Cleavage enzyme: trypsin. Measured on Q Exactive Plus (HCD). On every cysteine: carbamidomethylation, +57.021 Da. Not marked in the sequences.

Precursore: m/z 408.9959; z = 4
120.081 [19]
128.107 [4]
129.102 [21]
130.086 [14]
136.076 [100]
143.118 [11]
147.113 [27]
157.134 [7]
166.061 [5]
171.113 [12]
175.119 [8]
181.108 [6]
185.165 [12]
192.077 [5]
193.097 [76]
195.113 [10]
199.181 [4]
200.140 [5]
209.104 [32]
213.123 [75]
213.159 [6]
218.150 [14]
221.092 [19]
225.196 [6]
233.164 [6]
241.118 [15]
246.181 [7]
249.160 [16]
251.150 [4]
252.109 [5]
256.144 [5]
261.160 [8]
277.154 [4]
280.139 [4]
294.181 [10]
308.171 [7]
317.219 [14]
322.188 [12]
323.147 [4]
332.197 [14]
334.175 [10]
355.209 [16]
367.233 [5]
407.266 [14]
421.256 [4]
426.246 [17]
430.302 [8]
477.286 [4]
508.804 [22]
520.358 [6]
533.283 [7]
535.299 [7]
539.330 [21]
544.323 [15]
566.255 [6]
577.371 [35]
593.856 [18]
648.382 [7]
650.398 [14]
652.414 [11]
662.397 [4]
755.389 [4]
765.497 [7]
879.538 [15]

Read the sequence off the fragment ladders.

Precursor record: m/z 408.9959 | charge 4+ | neutral mass 1631.954 Da.

We read the y series from the C-terminus, starting from water plus a proton (19.018):
y1 147.113: +128.095 = K
y2 218.150: +71.037 = A
y3 355.209: +137.059 = H
y4 426.246: +71.037 = A
y5 539.330: +113.084 = L/I
y6 652.414: +113.084 = L/I
y7 765.497: +113.083 = L/I
y8 879.538: +114.041 = N
Gap from the last y ion to MH+: 753.42 = a gap that this step does not resolve

b series, N-terminal residue first, counted from a proton (1.007):
b2 171.113: +170.106 = possibly A + V, or G + L/I
b3 334.175: +163.062 = Y

Across the two ladders, b 334.175 to the complement of y 879.538: 420.26 = a gap that this step does not resolve

Sequence with mass gaps: [gap 170.106]Y[gap 420.26]NLLLAHAK. Mass does not tell L from I, so L stands for either.

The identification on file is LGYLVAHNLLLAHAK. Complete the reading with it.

LG accounts for the 170.106 gap (calc. 170.106).
LVAH accounts for the 420.26 gap (calc. 420.249).
Total: 1631.951 Da calculated, 1631.954 Da from the precursor.

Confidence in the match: 0.99
Explained peaks: 147.113 [y1]; 218.150 [y2]; 355.209 [y3]; 426.246 [y4]; 539.330 [y5]; 652.414 [y6]; 765.497 [y7]; 879.538 [y8]; 508.804 [y9²⁺]; 544.323 [y10²⁺]; 593.856 [y11²⁺]; 650.398 [y12²⁺]; 171.113 [b2]; 334.175 [b3]; 129.102 [y1-H2O]; 130.086 [y1-NH3]; 200.140 [y2-H2O]; 143.118 [a2]; 280.139 [internal AHA]; 308.171 [internal VAH]; 322.188 [internal LAH]; 323.147 [internal AHN]; 421.256 [internal LVAH]; 136.076 [imm Y]